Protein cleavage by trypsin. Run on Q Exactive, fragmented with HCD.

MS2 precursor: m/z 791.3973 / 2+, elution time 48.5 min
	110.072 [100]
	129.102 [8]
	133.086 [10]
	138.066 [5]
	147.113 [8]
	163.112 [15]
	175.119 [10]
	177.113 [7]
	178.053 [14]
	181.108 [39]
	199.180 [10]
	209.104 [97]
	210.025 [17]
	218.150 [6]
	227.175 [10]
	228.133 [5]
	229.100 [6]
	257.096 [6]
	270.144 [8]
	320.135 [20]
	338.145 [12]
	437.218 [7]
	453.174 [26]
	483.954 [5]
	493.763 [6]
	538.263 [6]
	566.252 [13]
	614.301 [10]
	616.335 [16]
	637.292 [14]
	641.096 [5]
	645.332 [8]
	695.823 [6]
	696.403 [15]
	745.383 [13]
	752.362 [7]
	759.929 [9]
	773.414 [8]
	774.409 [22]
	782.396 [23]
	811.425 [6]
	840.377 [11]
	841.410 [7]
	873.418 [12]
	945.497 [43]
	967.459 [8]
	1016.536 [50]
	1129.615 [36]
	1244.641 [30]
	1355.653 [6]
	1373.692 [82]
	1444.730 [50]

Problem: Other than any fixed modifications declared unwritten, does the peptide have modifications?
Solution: No.

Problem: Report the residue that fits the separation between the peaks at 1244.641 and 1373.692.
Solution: Gap: 129.051 | Match: glutamate (E) | Residue mass: 129.043

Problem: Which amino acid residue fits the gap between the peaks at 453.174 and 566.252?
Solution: Gap: 113.078 | Match: leucine or isoleucine (L/I) | Residue mass: 113.084

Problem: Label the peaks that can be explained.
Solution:
m/z 175.119: y1
m/z 616.335: y5
m/z 745.383: y6
m/z 945.497: y8
m/z 1016.536: y9
m/z 1129.615: y10
m/z 1244.641: y11
m/z 1373.692: y12
m/z 1444.730: y13
m/z 209.104: b2
m/z 338.145: b3
m/z 453.174: b4
m/z 566.252: b5
m/z 637.292: b6
m/z 320.135: b3-H2O
m/z 695.823: b13-NH3^2+
m/z 181.108: a2
m/z 538.263: a5
m/z 782.396: prec-H2O^2+
m/z 110.072: imm(H)

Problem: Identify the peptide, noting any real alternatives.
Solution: HAEDLASLEQELAR - very strong, 99%

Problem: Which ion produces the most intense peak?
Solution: That peak, m/z 110.072, is imm(H): the immonium ion of histidine.